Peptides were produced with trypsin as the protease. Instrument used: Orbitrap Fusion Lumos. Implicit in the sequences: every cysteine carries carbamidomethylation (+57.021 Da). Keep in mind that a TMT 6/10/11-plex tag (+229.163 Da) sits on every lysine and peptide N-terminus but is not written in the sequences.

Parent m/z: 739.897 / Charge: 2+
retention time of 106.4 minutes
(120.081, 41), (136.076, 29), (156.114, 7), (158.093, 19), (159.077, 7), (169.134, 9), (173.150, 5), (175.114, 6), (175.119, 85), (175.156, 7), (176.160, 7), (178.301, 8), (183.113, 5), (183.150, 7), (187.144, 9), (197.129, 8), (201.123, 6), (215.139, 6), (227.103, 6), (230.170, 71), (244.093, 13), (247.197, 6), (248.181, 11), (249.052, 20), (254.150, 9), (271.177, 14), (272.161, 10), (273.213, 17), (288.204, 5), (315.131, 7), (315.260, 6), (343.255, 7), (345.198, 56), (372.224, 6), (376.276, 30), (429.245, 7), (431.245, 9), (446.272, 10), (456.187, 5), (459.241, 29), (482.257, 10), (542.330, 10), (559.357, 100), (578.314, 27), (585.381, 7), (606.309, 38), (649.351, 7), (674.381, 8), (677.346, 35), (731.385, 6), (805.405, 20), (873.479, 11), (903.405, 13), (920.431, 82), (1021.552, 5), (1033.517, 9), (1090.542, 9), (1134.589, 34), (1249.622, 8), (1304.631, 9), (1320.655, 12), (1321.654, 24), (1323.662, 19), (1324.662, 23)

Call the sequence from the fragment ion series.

Precursor m/z 739.897 at 2+ works out to 1477.779 Da neutral mass.

The y series is read from the C-terminus and starts from water plus a proton (19.018):
y1 175.119: +156.101 = R
y2 288.204: +113.085 = L/I
y4 446.272: +158.068 = a gap that fits A + S, or G + T (order open)
y5 559.357: +113.085 = L/I
y6 674.381: +115.024 = D
y8 873.479: +199.098 = a gap that fits A + Q (order open)
y10 1134.589: +261.110 = a gap that fits F + N (order open)
From the end of the y ladder to the whole peptide (MH+): 344.20 = D with the terminal +229.16

b ladder from the N-terminus, baseline proton = 1.007:
b1 345.198: +344.191 = D with the terminal +229.16
b2 459.241: +114.043 = N
b3 606.309: +147.068 = F
b4 677.346: +71.037 = A
b5 805.405: +128.059 = Q
b6 920.431: +115.026 = D
b7 1033.517: +113.086 = L/I
b8 1090.542: +57.025 = G
From the final b ion to the whole peptide (MH+ minus water): 370.23 = an unread stretch

b 1090.542 plus y 288.204 differs from the neutral mass plus two protons by 101.05 = T

DNFAQDLGTLR, calculated mass 1477.773 Da, is the peptide that was matched. The mass differences alone cannot distinguish L from I.

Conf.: secure, 99%
Matched peaks: immonium F 120.08, y1-NH3 158.09, int. GT 159.08, y1 175.12, int. TL-CO 187.14, int. TL-H2O 197.13, int. TL 215.14, cleaved tag 230.17, int. QD 244.09, int. LGT-H2O 254.15, y2-NH3 271.18, int. LGT 272.16, y2 288.20, int. AQD 315.13, b1 345.20, y3-NH3 372.22, y4-NH3 429.25, a2 431.25, y4 446.27, b2 459.24, y5-NH3 542.33, y5 559.36, a3 578.31, b3 606.31, a4 649.35, y6 674.38, b4 677.35, prec-NH3 2+ 731.39, b5 805.41, y8 873.48, b6-NH3 903.41, b6 920.43, b7 1033.52, b8 1090.54, y10 1134.59